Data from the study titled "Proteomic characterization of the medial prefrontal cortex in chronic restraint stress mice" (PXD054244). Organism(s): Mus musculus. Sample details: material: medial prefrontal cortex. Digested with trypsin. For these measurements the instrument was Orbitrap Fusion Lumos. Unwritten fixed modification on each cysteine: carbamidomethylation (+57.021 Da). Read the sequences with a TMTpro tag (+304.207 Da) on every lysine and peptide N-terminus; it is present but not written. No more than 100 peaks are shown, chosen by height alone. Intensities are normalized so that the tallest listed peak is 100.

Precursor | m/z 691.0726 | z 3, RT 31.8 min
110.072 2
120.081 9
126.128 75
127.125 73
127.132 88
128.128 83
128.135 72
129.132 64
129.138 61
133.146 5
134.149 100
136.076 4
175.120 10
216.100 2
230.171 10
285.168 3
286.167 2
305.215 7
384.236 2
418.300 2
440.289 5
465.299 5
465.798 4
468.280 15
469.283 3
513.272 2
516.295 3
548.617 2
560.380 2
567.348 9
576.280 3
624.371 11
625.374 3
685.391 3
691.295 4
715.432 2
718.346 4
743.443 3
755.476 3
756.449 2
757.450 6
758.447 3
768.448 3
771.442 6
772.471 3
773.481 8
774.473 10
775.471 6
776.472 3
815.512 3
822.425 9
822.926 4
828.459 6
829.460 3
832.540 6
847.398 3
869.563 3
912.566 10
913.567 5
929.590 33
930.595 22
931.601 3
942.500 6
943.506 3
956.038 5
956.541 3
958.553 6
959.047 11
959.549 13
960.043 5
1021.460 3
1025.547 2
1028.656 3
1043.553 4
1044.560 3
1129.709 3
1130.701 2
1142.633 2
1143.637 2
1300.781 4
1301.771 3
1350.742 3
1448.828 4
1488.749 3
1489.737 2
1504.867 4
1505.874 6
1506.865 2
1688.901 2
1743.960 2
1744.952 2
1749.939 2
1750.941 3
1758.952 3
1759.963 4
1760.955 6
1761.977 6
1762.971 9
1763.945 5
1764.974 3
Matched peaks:
175.120 → y1
832.540 → y4
929.590 → y5
465.299 → y5 2+
1028.656 → y6
1129.709 → y7
1300.781 → y9
1504.867 → y11
468.280 → b1
567.348 → b2
624.371 → b3
771.442 → b4
828.459 → b5
942.500 → b6
1043.553 → b7
1142.633 → b8
815.512 → y4-NH3
912.566 → y5-NH3
1025.547 → b7-H2O
440.289 → a1
743.443 → a4
685.391 → prec-NH3 3+
216.100 → internal-NT
755.476 → internal-PPQK
120.081 → Imm-F
136.076 → Imm-Y
305.215 → intact tag
126.128 → reporter ion
127.125 → reporter ion
127.132 → reporter ion
128.128 → reporter ion
128.135 → reporter ion
129.132 → reporter ion
129.138 → reporter ion
133.146 → reporter ion
134.149 → reporter ion
465.798 → y5 2+ M+1
469.283 → b1 M+1
625.374 → b3 M+1
829.460 → b5 M+1
913.567 → y5-NH3 M+1
930.595 → y5 M+1
931.601 → y5 M+2
943.506 → b6 M+1
1044.560 → b7 M+1
1143.637 → b8 M+1
1505.874 → y11 M+1
1506.865 → y11 M+2
Peptide matches:
1. YVGFGNTVPPQKR, probability 99%
Monoisotopic mass: 2070.1871 Da
Intensity explained: 80%
From protein: ADP-ribosylation factor GTPase-activating protein 1 (Arfgap1, Q9EPJ9)
Observed mass: 2070.196 Da